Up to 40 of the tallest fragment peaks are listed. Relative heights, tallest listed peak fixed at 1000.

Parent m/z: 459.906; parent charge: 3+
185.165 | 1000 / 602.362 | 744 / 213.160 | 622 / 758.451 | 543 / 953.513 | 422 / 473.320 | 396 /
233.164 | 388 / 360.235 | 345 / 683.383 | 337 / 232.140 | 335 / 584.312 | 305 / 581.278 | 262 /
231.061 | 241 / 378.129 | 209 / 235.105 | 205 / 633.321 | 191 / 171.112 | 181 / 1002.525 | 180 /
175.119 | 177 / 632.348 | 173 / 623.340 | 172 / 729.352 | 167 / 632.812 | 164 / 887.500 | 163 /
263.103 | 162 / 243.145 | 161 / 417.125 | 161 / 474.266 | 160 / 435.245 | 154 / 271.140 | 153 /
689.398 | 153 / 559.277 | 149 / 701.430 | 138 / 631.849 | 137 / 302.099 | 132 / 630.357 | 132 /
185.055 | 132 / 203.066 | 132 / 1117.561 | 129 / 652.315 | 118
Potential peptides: {"IFDDEGVEIGRK": "confident, 99%"}
Modified residues: none
Formula: C60H96N16O21
Calculated mass: 1376.6936 Da
Organism: Ruegeria pomeroyi
Neutral mass: 1376.696 Da
Stretches of unproven order: G10-K12
Matched peaks:
  233.16 a2
  302.10 int(DEG)
  360.24 y3
  378.13 int(FDD)
  417.13 int(DDEG)
  435.25 y8-H2O^2
  473.32 y4
  559.28 y10^2
  602.36 y5
  632.81 y11^2
  701.43 y6
  758.45 y7
  887.50 y8
  1002.53 y9

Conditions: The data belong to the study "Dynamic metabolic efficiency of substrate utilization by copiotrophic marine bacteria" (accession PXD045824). The study covers Alteromonas macleodii and Ruegeria pomeroyi DSS-3. Conditions of this sample: strain: DSS-3; material: cells; medium: acetate. Proteins were proteolysed with trypsin. The instrument used was Orbitrap Fusion.